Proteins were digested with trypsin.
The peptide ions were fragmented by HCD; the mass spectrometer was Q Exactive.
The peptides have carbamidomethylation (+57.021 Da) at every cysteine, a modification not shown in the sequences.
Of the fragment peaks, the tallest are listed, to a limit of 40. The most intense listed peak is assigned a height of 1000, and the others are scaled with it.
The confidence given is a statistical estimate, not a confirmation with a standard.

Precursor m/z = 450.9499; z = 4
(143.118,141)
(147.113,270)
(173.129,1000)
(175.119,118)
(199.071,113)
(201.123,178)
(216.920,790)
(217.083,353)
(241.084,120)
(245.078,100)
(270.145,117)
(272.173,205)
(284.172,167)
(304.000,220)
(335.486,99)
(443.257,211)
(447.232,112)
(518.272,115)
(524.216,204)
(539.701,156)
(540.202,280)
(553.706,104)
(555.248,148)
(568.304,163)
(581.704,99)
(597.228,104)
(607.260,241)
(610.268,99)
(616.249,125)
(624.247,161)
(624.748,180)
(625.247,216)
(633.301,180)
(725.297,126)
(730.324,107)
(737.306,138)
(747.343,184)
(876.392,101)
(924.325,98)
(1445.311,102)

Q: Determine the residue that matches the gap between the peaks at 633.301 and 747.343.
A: That is a gap of 114.042, so it matches asparagine (N) (residue mass 114.043).

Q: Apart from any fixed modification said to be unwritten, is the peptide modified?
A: Nope.

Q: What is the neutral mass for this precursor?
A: 1799.770 Da; that is (m/z − 1.00728) times 4.

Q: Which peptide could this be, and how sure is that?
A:
- SLDEHTNQENDAYHK (high)

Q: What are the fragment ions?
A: 147.11: y1 | 284.17: y2 | 447.23: y3 | 518.27: y4 | 633.30: y5 | 747.34: y6 | 876.39: y7 | 335.49: y8 3+ | 610.27: y10 2+ | 201.12: b2 | 730.32: y6-NH3 | 173.13: a2